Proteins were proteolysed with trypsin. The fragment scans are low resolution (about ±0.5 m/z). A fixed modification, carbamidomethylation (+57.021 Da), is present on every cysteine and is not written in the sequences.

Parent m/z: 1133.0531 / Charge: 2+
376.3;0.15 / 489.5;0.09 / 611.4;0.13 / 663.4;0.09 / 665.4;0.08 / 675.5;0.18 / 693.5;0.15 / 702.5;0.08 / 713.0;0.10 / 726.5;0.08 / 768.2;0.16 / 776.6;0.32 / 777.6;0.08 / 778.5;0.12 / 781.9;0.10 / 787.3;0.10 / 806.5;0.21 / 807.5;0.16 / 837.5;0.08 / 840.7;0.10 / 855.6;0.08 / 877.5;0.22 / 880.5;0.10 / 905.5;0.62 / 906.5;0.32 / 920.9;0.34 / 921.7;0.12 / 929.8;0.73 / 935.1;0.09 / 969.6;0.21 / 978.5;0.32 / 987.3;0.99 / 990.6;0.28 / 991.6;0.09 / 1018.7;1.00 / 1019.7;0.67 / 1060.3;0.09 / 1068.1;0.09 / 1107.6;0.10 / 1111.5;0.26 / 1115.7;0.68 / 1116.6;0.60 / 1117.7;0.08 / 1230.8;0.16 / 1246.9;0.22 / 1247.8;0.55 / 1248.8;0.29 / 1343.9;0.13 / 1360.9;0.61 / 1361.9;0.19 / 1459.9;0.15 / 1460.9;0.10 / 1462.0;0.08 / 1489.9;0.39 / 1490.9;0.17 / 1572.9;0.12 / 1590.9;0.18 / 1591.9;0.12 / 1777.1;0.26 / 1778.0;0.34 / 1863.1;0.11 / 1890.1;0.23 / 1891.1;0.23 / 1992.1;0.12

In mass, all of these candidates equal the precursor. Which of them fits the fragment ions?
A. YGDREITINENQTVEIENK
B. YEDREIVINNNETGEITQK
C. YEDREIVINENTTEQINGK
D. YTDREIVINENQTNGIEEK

B, which is YEDREIVINNNETGEITQK.

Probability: 99%
What each peak is: 376.3: y3 | 489.5: y4 | 665.4: a5 | 675.5: y6 | 693.5: b5 | 776.6: y7 | 777.6: y7+i | 778.5: a6 | 787.3: y14^2 | 806.5: b6 | 905.5: y8 or b7 | 920.9: y16-H2O^2 | 929.8: y16^2 | 987.3: y17^2 | 990.6: a8 | 1018.7: b8 | 1019.7: y9 | 1060.3: b18^2 | 1115.7: b9-NH3 or y10-H2O | 1230.8: y11-NH3 | 1246.9: b10 | 1247.8: y11 | 1248.8: y11+i | 1343.9: b11-NH3 or y12-NH3 | 1360.9: y12 | 1361.9: y12+i | 1459.9: y13 | 1460.9: y13+i | 1489.9: b12 | 1490.9: b12+i | 1572.9: b13-H2O or y14 | 1590.9: b13 | 1591.9: b13+i | 1777.1: b15 | 1778.0: b15+i | 1890.1: b16 | 1891.1: b16+i